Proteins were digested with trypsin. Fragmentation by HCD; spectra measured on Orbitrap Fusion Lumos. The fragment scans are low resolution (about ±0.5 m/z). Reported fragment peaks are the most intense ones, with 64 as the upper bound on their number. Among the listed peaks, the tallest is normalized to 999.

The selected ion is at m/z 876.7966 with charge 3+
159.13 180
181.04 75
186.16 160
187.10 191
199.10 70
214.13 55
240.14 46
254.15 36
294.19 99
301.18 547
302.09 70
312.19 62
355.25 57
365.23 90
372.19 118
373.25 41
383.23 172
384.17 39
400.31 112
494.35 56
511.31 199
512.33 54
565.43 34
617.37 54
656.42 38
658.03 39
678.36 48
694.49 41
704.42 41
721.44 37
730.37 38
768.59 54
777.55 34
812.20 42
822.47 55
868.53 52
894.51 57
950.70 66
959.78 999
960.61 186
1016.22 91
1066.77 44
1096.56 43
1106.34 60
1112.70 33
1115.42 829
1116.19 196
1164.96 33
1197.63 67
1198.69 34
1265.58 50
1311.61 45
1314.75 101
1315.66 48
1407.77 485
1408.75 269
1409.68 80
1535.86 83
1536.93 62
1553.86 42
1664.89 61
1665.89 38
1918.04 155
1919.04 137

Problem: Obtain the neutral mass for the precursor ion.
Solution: The expression (m/z − 1.00728) × 3 evaluates to 2627.368 Da.

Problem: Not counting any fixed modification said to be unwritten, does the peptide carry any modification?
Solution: None.

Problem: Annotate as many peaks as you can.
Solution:
y3 +FAK: 365.23
y4 +E: 494.35
y6 +AL: 678.36
y8 +SE: 894.51
y10 +SD: 1096.56
y11 +T: 1197.63
y13 +PI: 1407.77
y13++: 704.42
y14 +K: 1535.86
y14++: 768.59
y15 +E: 1664.89
y18 +PGV: 1918.04
y18++: 959.78
y19++ +I: 1016.22
y20++ +T: 1066.77
y21++ +P: 1115.42
y22++ +V: 1164.96
b2 +SV: 187.10
b3 +N: 301.18
b4 +V: 400.31
y18-H2O++: 950.70
b4-NH3: 383.23
b7-NH3: 694.49
a2: 159.13
a4: 372.19
b4-NH3 isotope: 384.17
y11 isotope: 1198.69
y13 isotope: 1408.75
y14 isotope: 1536.93
y15 isotope: 1665.89
y18 isotope: 1919.04

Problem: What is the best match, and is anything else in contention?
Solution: SVNVPTIPGVEKPITSDSEALEFAK
Estimated confidence: 99%

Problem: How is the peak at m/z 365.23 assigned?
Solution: The ion observed at m/z 365.23 is y3. It represents the last 3 residues (FAK), charge 1+.

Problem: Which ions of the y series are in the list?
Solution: y3, y4, y6, y8, y10, y11, y13, y14, y15, y18, y19, y20, y21 and y22.